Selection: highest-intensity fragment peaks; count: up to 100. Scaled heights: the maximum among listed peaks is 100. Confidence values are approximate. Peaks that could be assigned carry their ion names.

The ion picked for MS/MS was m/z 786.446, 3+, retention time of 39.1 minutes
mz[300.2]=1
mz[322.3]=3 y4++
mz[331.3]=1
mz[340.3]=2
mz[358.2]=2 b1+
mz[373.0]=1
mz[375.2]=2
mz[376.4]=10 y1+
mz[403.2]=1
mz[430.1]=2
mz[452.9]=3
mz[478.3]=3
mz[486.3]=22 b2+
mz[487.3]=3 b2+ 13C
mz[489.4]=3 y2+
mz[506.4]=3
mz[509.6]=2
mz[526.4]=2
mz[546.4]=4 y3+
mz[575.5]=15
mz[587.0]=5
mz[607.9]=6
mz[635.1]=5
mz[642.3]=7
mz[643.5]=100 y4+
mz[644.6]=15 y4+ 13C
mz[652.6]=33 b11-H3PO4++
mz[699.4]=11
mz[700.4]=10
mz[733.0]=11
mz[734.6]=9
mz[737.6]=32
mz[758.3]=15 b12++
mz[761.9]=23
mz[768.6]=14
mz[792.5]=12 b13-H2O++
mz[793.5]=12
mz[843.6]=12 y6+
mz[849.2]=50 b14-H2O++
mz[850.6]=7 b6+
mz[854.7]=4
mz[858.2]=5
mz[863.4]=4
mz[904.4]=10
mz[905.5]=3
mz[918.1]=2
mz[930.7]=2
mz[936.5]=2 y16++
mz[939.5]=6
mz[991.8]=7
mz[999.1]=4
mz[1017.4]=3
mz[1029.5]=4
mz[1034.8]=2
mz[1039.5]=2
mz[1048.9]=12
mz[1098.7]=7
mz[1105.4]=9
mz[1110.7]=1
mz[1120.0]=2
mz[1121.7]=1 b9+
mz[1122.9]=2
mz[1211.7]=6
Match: (+229.16)-QQPPLGPSSS(+79.97)LLSLPGLK(+229.16) (0.70); alternatively (+229.16)-QQPPLGPSS(+79.97)SLLSLPGLK(+229.16) (0.20)
Positional isomers that this scan does not fully resolve.
Protein: TBC1 domain family member 10B (TBC1D10B, Q4KMP7); Organism: Homo sapiens; Observed mass: 2356.316 Da

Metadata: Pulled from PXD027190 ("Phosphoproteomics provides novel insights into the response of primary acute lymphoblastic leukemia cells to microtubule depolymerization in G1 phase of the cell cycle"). Organism of origin: Homo sapiens. The sample: strain: ALL-5 primary acute lymphoblastic leukemia cells; material: cells (G1 phase, elutriated); health: acute lymphoblastic leukemia; medium: Iscove's Modified Dulbecco's Medium with supplements; extract: phosphopeptide enriched (TiO2 and Fe-NTA). The peptides come from proteins digested with trypsin. Tandem mass spectra were obtained on Orbitrap Fusion Lumos. Low-resolution MS/MS; allow 0.5 m/z on fragment masses.